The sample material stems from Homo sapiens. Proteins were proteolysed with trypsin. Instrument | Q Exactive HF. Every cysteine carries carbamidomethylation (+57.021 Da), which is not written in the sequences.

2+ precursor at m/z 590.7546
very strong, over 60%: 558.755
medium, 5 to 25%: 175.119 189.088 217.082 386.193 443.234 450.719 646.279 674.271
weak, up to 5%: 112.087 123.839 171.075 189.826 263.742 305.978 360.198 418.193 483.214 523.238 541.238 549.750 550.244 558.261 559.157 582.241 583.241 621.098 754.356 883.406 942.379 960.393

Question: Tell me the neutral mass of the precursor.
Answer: 1179.495 Da, obtained as 2 × (m/z − 1.00728).

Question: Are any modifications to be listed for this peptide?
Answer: Yes - oxidation on M7.

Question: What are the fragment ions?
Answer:
| m/z | ion |
|---|---|
| 175.119 | y1 +R |
| 360.198 | y3 +AN |
| 418.193 | y7^2 |
| 217.082 | b2 +SE |
| 674.271 | b6 |
| 443.234 | y4-CH4SO |
| 558.261 | y5-CH4SO |
| 386.193 | y7-CH4SO^2 |
| 541.238 | b5-H2O |
| 189.088 | a2 |
| 646.279 | a6 |
| 558.755 | parent-CH4SO^2 |
| 582.241 | parent-NH3^2 |
| 112.087 | imm. R-NH3 |

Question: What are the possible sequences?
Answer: SEEGRDM(ox)ANR
Probability correct: 99%

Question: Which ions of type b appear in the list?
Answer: b2 and b6.

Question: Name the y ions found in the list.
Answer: y1, y3 and y7.

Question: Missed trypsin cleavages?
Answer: Missed cleavage count: 1; located after R5.

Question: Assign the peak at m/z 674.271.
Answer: Peak at m/z 674.271, assigned b6: the first 6 residues (SEEGRD), charge 1+.